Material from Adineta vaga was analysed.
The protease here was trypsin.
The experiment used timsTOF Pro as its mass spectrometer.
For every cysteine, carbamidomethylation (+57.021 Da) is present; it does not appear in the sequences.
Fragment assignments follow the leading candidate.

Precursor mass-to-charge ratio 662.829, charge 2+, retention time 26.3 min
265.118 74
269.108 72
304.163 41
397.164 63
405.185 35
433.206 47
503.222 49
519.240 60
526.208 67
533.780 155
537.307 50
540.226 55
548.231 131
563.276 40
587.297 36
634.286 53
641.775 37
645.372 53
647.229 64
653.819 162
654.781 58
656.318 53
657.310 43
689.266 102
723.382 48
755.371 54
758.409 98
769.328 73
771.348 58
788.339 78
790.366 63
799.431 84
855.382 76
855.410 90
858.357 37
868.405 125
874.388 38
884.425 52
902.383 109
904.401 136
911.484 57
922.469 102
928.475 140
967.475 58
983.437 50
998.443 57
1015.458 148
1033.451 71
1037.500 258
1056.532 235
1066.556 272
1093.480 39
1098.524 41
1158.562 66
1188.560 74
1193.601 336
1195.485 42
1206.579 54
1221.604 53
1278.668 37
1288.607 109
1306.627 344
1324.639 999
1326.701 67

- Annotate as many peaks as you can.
  y4+ at 537.31, y6+ at 799.43, y7+ at 928.48, y8+ at 1056.53, y9+ at 1193.60, b2+ at 269.11, b3+ at 397.16, b4+ at 526.21, b5+ at 689.27, b6+ at 788.34, b7+ at 902.38, b8+ at 1015.46, b8-NH3+ at 998.44, a7+ at 874.39, precursor-H2O++ at 653.82, precursor+ at 1324.64

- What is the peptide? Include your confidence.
  #1 MHQEYVNIYK - 90%

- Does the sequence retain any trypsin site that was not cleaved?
  None were missed.

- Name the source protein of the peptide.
  phosphoinositide 5-phosphatase (OKA104_LOCUS5747, A0A814EV64, Adineta steineri), residues 983 to 992 (other genes whose proteins hold it: 6).

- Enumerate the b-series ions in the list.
  b2, b3, b4, b5, b6, b7 and b8.

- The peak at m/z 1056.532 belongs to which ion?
  The peak at m/z 1056.532 is the ion y8+, which here means the last 8 residues (QEYVNIYK), charge 1+.